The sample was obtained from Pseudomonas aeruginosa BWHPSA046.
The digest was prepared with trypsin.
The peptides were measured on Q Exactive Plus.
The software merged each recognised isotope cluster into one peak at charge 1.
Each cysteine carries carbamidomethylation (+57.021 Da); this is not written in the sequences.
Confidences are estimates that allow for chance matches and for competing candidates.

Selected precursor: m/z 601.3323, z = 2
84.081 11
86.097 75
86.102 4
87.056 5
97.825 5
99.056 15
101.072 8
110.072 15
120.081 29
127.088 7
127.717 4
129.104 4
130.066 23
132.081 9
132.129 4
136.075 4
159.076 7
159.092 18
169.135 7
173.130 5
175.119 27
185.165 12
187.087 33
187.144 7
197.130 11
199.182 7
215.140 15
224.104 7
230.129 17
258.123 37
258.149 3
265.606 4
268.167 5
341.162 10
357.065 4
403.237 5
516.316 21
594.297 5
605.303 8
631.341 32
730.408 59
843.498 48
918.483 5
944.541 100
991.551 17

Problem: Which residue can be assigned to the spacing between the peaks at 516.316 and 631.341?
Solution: The step is 115.025; aspartate (D) has residue mass 115.027 and matches it.

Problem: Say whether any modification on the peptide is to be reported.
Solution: None to report.

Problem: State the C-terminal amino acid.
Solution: R, that is, arginine.

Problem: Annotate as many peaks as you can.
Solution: 86.097 imm. L/I, 159.092 imm. W, 175.119 y1, 187.144 int(TL-CO), 197.130 int(TL-H2O), 215.140 int(TL), 230.129 a2, 258.123 b2, 341.162 b3-H2O, 403.237 y3, 516.316 y4, 631.341 y5, 730.408 y6, 843.498 y7, 944.541 y8

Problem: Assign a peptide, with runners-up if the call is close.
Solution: AWTLVDIVER
Certainty: 0.99

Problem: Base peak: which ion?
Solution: The annotation at m/z 944.541 is y8, which stands for the last 8 residues (TLVDIVER), charge 1+.

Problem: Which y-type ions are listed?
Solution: y1, y3, y4, y5, y6, y7 and y8.

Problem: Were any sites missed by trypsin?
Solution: There are none.